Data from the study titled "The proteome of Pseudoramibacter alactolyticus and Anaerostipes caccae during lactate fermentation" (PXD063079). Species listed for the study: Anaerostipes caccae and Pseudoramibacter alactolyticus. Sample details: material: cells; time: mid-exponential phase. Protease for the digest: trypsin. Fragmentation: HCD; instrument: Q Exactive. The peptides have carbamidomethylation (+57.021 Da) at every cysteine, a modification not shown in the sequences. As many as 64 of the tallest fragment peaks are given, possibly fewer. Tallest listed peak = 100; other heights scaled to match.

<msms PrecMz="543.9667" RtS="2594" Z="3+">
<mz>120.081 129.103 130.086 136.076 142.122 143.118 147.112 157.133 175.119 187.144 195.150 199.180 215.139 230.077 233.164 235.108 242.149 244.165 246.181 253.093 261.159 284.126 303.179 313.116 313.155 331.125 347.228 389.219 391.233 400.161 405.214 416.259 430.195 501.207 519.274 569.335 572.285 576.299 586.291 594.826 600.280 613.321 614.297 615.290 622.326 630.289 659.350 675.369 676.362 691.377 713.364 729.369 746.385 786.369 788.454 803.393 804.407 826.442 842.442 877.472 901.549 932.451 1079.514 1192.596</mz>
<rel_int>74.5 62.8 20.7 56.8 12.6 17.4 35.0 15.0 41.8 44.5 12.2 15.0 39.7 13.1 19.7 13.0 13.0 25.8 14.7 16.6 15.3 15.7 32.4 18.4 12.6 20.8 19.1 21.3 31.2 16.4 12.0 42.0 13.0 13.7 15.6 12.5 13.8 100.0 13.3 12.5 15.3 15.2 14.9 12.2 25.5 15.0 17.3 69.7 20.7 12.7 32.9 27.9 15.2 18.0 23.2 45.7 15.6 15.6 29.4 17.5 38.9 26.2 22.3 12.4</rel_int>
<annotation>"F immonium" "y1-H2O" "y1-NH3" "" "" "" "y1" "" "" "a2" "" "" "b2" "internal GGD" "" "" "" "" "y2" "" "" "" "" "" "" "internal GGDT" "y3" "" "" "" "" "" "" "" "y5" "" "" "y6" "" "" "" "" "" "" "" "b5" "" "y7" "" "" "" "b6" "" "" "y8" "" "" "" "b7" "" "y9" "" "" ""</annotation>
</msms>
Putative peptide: ITFDH[Oxidation]VLLVGGDTVK, 55%